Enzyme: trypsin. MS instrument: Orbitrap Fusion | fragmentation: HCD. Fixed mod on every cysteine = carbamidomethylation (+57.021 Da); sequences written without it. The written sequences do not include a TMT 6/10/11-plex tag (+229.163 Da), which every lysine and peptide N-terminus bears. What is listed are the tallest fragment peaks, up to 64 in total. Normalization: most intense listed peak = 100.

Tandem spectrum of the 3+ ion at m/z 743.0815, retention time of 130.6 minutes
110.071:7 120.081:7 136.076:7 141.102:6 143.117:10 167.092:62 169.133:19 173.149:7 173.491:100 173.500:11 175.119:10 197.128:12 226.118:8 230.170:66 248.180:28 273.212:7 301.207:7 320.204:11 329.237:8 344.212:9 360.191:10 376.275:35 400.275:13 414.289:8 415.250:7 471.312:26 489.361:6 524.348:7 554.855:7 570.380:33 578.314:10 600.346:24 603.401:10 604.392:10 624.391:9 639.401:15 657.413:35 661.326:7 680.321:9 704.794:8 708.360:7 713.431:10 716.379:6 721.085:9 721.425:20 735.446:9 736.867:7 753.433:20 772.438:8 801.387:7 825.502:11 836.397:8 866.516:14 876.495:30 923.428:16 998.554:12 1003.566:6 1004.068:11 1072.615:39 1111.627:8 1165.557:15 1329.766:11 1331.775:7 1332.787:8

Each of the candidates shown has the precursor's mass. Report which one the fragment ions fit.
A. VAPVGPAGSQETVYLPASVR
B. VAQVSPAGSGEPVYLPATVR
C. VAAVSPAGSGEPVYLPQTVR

VAAVSPAGSGEPVYLPQTVR, listed as C. Looking at matched b and y ions, we get 3 for A, 3 for B and 11 for C.

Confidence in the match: near certain
Fragment annotation:
136.076	immonium Y
175.119	y1+
226.118	int PAG
230.170	whole tag
329.237	b1+
360.191	int PVY
400.275	b2+
471.312	b3+
570.380	b4+
600.346	y5+
639.401	b5-H2O+
657.413	b5+
713.431	y6+
825.502	b7+
876.495	y7+
1072.615	y9+